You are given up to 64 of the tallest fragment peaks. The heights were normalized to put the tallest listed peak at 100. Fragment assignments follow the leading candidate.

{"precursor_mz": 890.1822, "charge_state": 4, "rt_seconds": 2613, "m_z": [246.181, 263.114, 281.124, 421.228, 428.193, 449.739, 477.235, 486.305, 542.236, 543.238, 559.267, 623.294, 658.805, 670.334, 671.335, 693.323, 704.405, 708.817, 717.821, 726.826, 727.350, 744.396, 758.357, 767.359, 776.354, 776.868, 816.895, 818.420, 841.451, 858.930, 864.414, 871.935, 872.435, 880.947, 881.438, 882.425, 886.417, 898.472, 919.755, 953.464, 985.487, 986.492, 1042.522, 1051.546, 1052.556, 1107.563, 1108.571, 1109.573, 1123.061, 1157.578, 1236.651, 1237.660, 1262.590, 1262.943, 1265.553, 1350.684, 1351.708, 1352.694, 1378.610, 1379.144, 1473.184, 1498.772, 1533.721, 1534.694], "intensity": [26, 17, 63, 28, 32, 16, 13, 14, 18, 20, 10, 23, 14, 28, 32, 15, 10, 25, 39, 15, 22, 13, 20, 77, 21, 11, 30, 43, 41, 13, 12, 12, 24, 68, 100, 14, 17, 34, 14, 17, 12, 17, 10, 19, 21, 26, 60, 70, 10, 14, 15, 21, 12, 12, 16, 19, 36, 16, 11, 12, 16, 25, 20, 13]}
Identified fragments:
ion	m/z
y10	1157.578
y17++	985.487
y18++ +N	1042.522
y29++++	816.895
b8	953.464
b8++	477.235
b10++ +YE	623.294
b11++ +A	658.805
b12-H2O++	693.323
Likeliest peptide: RHEVTICNYEASANPADHRVHQVTPQTHFIS, probability 60%

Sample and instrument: Source species: Homo sapiens. Conditions of this sample: strain: HEK293; material: cell lysate; extract: GFP-Trap affinity pull-down. Protein digestion was performed with trypsin. Instrument used: Q Exactive HF-X. Fragmentation used: HCD.